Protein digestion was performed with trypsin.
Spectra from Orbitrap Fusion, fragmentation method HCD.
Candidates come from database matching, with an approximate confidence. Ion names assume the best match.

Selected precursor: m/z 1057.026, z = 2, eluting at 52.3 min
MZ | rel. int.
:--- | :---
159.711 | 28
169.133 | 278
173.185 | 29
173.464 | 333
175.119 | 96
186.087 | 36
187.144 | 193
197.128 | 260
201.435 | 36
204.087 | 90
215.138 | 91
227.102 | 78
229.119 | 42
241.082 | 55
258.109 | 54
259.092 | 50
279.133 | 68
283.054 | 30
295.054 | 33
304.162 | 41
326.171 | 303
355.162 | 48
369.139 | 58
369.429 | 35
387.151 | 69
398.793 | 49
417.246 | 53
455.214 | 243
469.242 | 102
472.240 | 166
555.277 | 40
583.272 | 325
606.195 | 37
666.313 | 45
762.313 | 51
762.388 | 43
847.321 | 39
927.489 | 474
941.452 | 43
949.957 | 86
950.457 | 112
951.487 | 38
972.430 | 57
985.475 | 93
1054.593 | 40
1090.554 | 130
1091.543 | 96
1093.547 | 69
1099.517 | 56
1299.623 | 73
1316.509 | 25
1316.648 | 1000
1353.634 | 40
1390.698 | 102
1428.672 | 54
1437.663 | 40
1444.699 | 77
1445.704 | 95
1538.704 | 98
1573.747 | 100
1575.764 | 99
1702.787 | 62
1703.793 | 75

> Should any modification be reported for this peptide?
No modifications to list.

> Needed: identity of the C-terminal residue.
Arginine, R.

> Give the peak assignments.
y1: 175.119
a2: 187.144
b2-H2O: 197.128
b2: 215.138
internal PE: 227.102
internal VE: 229.119
internal EE-H2O: 241.082
internal EQ: 258.109
internal EE: 259.092
y2: 304.162
internal PVE: 326.171
internal EQP: 355.162
internal EEQ-H2O: 369.139
internal EEQ: 387.151
y3: 417.246
internal PVEE: 455.214
internal PVEEQ: 583.272
y8: 927.489
y16-NH3²⁺: 941.452
y16²⁺: 949.957
y16²⁺ 13C: 950.457
y9: 1090.554
y11-NH3: 1299.623
y11: 1316.648
b13-NH3: 1437.663
y12: 1444.699
y12 13C: 1445.704
y13: 1573.747
y14: 1702.787
y14 13C: 1703.793

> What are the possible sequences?
TIPVEEQPEYPGNLELER
Confidence: 99%

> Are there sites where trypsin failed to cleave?
None present.